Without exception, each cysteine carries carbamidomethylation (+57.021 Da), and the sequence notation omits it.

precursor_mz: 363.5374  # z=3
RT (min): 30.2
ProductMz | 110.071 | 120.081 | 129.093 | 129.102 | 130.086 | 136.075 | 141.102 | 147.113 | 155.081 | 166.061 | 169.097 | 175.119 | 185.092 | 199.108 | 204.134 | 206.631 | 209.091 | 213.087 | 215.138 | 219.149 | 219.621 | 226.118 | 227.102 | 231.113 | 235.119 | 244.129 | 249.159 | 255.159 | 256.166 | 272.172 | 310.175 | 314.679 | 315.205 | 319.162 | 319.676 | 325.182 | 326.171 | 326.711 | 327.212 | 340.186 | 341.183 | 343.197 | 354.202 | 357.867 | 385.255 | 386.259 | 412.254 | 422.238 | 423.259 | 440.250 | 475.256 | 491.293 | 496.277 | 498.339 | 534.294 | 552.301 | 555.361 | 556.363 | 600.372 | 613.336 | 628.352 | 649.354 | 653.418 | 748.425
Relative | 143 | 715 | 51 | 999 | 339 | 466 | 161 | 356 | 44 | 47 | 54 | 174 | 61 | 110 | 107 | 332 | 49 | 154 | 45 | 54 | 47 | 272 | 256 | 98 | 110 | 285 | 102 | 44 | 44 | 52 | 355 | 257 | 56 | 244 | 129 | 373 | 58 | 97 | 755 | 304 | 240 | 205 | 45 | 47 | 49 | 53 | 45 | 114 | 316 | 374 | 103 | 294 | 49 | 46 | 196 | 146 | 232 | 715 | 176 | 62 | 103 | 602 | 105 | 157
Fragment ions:
y1+	147.113
y2+	310.175
y3+	423.259
y4+	552.301
y5+	649.354
y5++	325.182
y6+	748.425
y8++	496.277
b2+	213.087
b3+	341.183
b4+	440.250
y1-H2O+	129.102
y1-NH3+	130.086
y4-H2O+	534.294
b4-H2O+	422.238
a2+	185.092
a4+	412.254
p-NH3+++	357.867
VPE internal	326.171
PEL internal	340.186
DKV internal	343.197
imm Y	136.075
Top candidate: PDKVPELYK, firm
Monoisotopic mass: 1087.5914 Da
Error: -0.9 ppm
Source protein: Fibroblast growth factor 9 (FGF9, P31371)
Protein positions: 194-202
Organism: Homo sapiens

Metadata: The material is from Homo sapiens. Fragmentation: HCD.